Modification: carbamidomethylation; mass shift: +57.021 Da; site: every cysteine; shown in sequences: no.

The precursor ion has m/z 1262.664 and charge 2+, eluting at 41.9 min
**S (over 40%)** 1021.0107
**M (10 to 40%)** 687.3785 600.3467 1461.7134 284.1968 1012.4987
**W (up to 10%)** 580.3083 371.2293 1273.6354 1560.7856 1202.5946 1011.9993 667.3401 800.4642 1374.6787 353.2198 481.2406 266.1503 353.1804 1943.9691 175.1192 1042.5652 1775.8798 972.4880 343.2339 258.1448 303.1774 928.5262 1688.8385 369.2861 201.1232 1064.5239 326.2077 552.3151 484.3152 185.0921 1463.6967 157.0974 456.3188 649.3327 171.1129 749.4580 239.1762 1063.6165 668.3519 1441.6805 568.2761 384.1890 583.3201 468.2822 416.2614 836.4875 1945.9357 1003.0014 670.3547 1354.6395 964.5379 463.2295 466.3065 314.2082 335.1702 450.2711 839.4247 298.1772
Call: LGLISPPASQVSTACNQISPSLQR (very high)
PTMs: only the fixed ones
Elemental formula: C107H182N32O36S
Monoisotopic mass: 2523.3115 Da
Share of listed intensity explained: 87%
Cleavages seen: 20 of 23
Interpreted peaks: 157.0974 SP-CO internal, 171.1129 b2, 175.1192 y1, 185.0921 SP internal, 201.1232 IS internal, 266.1503 PPA internal, 284.1968 b3, 298.1772 ISP internal, 303.1774 y2, 314.2082 LIS internal, 353.1804 SPPA internal, 371.2293 GLIS internal, 384.1890 PASQ internal, 416.2614 y3, 456.3188 a5, 466.3065 b5-H2O, 481.2406 PPASQ internal, 484.3152 b5, 580.3083 PPASQV internal, 583.3201 y5-NH3, 600.3467 y5, 670.3547 y6-NH3, 687.3785 y6, 749.4580 b8, 800.4642 y7, 836.4875 b9, 928.5262 y8, 964.5379 b10, 972.4880 y18^2+, 1011.9993 y19-H2O^2+, 1012.4987 y19-NH3^2+, 1021.0107 y19^2+, 1042.5652 y9, 1063.6165 b11, 1064.5239 y20^2+, 1202.5946 y10, 1273.6354 y11, 1374.6787 y12, 1461.7134 y13, 1560.7856 y14, 1688.8385 y15, 1775.8798 y16, 1943.9691 y18

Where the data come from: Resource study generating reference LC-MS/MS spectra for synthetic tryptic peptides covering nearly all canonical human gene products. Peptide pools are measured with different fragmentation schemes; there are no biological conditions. Sample details: run type: standard. Ions fragmented via HCD. The sample consists of synthetic peptides.